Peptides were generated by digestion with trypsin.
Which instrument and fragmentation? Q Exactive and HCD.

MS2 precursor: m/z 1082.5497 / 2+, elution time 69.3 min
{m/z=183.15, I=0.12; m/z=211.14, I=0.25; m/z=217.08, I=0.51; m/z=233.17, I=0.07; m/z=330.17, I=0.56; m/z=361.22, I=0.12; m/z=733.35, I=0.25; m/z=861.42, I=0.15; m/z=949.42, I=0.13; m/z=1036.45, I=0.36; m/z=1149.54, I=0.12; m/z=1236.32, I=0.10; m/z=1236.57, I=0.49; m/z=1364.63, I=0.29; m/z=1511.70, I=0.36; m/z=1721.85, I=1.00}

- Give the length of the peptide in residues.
  19 residues.

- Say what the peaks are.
  183.15 [internal LP-CO]; 211.14 [internal LP]; 217.08 [b2]; 330.17 [b3]; 361.22 [y3]; 733.35 [y6]; 861.42 [y15(2+)]; 949.42 [y8]; 1036.45 [y9]; 1149.54 [y10]; 1236.57 [y11]; 1364.63 [y12]; 1511.70 [y13]; 1721.85 [y15]

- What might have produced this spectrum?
  SEILPLFQSLSTDEQDSVR 99%

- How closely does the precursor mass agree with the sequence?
  Expected m/z 1082.5420; deviation +7.1 ppm.